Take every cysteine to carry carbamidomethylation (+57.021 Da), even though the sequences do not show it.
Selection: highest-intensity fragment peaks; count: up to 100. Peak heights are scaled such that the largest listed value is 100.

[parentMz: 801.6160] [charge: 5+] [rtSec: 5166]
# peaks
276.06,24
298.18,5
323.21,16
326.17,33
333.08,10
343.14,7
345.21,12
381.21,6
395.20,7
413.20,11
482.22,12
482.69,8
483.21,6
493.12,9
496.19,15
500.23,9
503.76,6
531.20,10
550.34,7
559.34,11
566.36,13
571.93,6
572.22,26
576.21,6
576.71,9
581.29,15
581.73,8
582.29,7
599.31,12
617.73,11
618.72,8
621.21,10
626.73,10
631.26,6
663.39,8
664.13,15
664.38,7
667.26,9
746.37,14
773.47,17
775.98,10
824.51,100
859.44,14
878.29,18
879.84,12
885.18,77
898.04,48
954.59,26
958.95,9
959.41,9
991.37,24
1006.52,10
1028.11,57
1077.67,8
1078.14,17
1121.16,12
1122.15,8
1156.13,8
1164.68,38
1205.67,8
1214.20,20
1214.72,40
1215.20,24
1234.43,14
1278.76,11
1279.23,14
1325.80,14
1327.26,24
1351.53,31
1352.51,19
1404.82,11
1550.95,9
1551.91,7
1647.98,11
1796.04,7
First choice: DCGCKPCICTVPEVSSVFIFPPKPKDVLTITLTPK - 99%
Modified residues: only the fixed ones
Molecular formula: C179H291N43O52S4
Calculated monoisotopic mass: 4003.0331 Da
Mass error: +2.6 ppm
Share of listed intensity explained: 65%
Neutral mass: 4003.044 Da
Peak annotations:
824.51,y15++
885.18,y24+++
1028.11,y18++
898.04,y16++
1164.68,y21++
326.17,internal VPE
1351.53,b11
954.59,y17++
276.06,b2
991.37,b8
1327.26,y24++
1214.20,y22++
878.29,b7
773.47,y7
323.21,internal PPK
496.19,b8++
1325.80,y12
1234.43,b10-H2O
599.31,internal PEVSSV
345.21,y3
1121.16,y20++
1647.98,y15
1278.76,y23++
617.73,b10-H2O++
559.34,y5
413.20,internal PEVS
626.73,b10++
621.21,b5
775.98,y14++
531.20,internal PCIC
333.08,b3
500.23,internal PEVSS
1550.95,y14
667.26,b11-H2O++
493.12,b4
663.39,y12++
576.21,b9++
298.18,internal TVP

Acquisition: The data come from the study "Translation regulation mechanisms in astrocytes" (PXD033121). Source organism: Mus musculus. Digestion: trypsin. How were the spectra acquired? On Q Exactive HF, using HCD.